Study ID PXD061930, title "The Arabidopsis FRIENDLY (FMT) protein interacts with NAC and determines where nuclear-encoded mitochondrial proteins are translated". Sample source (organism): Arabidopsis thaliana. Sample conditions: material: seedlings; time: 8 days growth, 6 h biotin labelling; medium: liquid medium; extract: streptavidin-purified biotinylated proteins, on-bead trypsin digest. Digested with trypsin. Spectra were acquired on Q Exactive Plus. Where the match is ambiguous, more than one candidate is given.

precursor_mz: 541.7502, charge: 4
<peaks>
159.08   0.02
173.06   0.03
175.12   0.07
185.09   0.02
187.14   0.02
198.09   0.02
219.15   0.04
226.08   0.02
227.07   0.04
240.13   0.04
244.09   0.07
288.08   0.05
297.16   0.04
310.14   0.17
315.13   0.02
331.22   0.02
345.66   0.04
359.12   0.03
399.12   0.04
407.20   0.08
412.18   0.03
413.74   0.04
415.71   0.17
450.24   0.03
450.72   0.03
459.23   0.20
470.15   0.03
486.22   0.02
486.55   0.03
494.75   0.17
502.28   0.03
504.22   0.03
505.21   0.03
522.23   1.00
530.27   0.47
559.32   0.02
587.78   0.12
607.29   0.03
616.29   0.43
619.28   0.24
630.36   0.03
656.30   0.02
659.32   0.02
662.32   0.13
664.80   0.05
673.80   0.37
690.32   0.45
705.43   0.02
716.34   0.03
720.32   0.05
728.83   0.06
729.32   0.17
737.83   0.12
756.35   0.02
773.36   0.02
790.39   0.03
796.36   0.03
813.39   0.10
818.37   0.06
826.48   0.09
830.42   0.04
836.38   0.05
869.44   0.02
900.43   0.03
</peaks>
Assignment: RYSDPAQN[+0.9840]GDAASPGSGSNRR (prob. 0.99)
Mods: deamidation on N8
Calculated monoisotopic mass: 2162.9689 Da
Error: +1.3 ppm
Intensity explained: 88%
Backbone bonds with an ion: 13 of 20
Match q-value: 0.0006
Order not shown by the fragments: R1-S3, P14-N19
Identified fragments: 159.08: int(AS), 173.06: int(N[+0.9840]G), 175.12: y1, 185.09: int(SP), 244.09: int(QN[+0.9840]), 288.08: int(N[+0.9840]GD), 297.16: int(PAQ), 310.14: b5++, 315.13: int(AQN[+0.9840]), 331.22: y2, 345.66: b6++, 359.12: int(N[+0.9840]GDA), 407.20: b3, 412.18: int(DPAQ), 415.71: y8++, 450.72: y9-NH3++, 459.23: y9++, 494.75: y10++, 504.22: b4-H2O, 505.21: b4-NH3, 522.23: b4, 530.27: y11++, 587.78: y12++, 607.29: y13-H2O++, 616.29: y13++, 619.28: b5, 659.32: y6-NH3, 662.32: a6, 664.80: y14-H2O++, 673.80: y14++, 690.32: b6, 716.34: y7-NH3, 728.83: y15-H2O++, 729.32: y15-NH3++, 737.83: y15++, 773.36: y16++, 790.39: a7, 813.39: y8-NH3, 818.37: b7, 830.42: y8, 900.43: y9-NH3